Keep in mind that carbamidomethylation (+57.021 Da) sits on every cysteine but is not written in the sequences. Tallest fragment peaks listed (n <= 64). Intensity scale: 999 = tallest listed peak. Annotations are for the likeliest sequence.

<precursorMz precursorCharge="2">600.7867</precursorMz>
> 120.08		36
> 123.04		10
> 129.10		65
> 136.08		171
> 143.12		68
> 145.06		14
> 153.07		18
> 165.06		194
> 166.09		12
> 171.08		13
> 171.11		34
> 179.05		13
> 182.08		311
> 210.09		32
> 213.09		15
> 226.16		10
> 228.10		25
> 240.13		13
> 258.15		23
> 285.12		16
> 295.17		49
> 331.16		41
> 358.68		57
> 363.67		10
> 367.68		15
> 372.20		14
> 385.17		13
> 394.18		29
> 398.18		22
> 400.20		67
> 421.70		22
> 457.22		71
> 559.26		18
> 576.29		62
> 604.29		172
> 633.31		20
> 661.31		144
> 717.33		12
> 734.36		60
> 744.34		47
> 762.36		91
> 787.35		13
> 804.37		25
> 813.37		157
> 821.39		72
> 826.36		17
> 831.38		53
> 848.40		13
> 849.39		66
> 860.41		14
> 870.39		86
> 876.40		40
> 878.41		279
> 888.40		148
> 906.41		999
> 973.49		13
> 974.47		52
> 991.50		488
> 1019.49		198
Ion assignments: F immonium (120.08), Y immonium (136.08), int. GL-28 (143.12), int. SG (145.06), int. GL (171.11), y1 (182.08), int. SGL-18 (240.13), int. SGL (258.15), y2 (295.17), b6^2+ (331.16), a3 (372.20), b3 (400.20), b4 (457.22), a5 (576.29), b5 (604.29), a6 (633.31), b6 (661.31), a7 (734.36), b7 (762.36), a8 (821.39), b8-18 (831.38), b8 (849.39), a9 (878.41), b9-18 (888.40), b9 (906.41), a10 (991.50), b10 (1019.49)
Plausible peptides: {"RNEGFGTSGLY": "99%"}
Modifications: none
Molecular formula: C52H77N15O18
Precursor mass error: +1.5 ppm
Share of listed intensity explained: 77%
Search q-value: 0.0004
Organism: Caenorhabditis elegans
Measured neutral mass: 1199.559 Da
Order taken from the database: R1-E3

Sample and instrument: Sample source (organism): Caenorhabditis elegans. Recorded for this sample: strain: syp-4::ha(ie29); gfp::cosa-1(meIs8); genotype: HA-tagged SYP-4, GFP-tagged COSA-1; material: meiotic nuclei from germline; time: young adult (48 hours after L1); medium: peptone-enriched nematode growth medium with E. coli OP50; treatment: bait: anti-HA antibody (SYP-4::HA); extract: anti-HA immunoprecipitation, in-gel digestion. Digestion was done with chymotrypsin.